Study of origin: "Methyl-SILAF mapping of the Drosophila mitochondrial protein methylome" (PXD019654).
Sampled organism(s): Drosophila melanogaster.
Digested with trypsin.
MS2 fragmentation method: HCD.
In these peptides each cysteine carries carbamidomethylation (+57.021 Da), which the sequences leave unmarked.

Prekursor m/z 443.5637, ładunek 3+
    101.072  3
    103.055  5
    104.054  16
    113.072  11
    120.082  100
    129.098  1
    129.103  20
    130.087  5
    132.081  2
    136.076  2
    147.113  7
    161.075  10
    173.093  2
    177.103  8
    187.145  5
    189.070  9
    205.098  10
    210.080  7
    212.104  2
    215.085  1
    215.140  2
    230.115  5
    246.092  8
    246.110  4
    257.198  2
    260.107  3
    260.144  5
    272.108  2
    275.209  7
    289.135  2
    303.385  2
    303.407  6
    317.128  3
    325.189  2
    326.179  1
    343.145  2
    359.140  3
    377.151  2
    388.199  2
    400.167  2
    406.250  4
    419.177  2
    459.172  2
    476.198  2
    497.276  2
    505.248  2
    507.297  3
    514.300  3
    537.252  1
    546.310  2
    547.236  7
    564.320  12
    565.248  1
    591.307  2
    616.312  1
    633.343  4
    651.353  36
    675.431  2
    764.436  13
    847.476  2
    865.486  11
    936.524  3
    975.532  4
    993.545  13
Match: FGMGATLSGTMKK
Probability correct: 99%
Modifications: none | Chemical formula: C57H97N15O17S2 | Calculated monoisotopic mass: 1327.6628 Da | Neutral mass: 1327.669 Da
Interpreted peaks: 104.054 (immonium M), 120.082 (immonium F), 129.103 (y1-H2O+), 130.087 (y1-NH3+), 147.113 (y1+), 161.075 (GM-CO internal), 173.093 (AT internal), 177.103 (a2+), 187.145 (TL-CO internal), 189.070 (GM internal), 205.098 (b2+), 212.104 (GAT-H2O internal), 215.140 (TL internal), 230.115 (GAT internal), 246.092 (GMG internal), 246.110 (SGT internal), 257.198 (y2-H2O+), 260.107 (MGA internal), 260.144 (MK internal), 275.209 (y2+), 317.128 (GMGA internal), 326.179 (y6++), 377.151 (SGTM internal), 406.250 (y3+), 497.276 (y10++), 507.297 (y4+), 537.252 (a6+), 546.310 (y5-H2O+), 547.236 (b6-H2O+), 564.320 (y5+), 565.248 (b6+), 591.307 (y12++), 633.343 (y6-H2O+), 651.353 (y6+), 764.436 (y7+), 847.476 (y8-H2O+), 865.486 (y8+), 936.524 (y9+), 975.532 (y10-H2O+), 993.545 (y10+)